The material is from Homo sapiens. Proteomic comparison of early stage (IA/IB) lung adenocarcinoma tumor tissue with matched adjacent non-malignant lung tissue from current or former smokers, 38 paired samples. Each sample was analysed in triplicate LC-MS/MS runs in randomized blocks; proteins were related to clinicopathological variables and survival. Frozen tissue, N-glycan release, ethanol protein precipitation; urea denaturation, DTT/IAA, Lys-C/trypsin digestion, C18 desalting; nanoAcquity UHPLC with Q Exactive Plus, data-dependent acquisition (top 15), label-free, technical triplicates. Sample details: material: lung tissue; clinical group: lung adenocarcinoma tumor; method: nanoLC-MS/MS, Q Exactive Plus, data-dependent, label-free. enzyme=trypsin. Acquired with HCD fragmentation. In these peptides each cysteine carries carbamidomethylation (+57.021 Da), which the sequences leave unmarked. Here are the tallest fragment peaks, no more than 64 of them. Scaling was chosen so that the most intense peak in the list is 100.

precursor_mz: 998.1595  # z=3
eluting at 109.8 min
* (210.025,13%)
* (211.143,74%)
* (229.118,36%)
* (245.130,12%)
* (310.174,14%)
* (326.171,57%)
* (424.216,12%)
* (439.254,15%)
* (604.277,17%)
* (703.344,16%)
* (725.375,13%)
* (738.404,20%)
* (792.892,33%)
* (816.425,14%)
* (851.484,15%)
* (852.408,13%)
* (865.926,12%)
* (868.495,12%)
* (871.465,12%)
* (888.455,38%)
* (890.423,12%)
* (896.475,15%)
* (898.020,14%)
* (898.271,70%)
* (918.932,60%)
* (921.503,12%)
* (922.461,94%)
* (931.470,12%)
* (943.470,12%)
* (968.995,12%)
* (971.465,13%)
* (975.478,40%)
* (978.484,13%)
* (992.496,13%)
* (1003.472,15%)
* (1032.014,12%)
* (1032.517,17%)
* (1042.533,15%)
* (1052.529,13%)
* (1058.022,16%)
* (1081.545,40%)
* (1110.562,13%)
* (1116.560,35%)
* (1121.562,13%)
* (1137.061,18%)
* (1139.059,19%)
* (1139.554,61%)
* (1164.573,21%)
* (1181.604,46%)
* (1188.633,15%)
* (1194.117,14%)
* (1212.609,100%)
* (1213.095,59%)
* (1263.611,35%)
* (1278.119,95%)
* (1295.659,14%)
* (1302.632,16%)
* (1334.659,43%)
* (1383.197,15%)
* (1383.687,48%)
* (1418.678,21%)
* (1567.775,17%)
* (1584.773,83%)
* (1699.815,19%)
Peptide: DLPIMFDVLIHDPSHFLNYSTINYK 90%
PTMs: none; Molecular formula: C140H206N32O39S; Matched intensity: 12%; Protein match: Transmembrane glycoprotein NMB (GPNMB, Q14956); Measured neutral mass: 2991.457 Da
Ion assignments: 326.171 = b3; 888.455 = y7; 229.118 = b2; 439.254 = b4; 310.174 = y2; 992.496 = parent-NH3+++; 725.375 = y6; 931.470 = b8; 424.216 = y3; 865.926 = b15++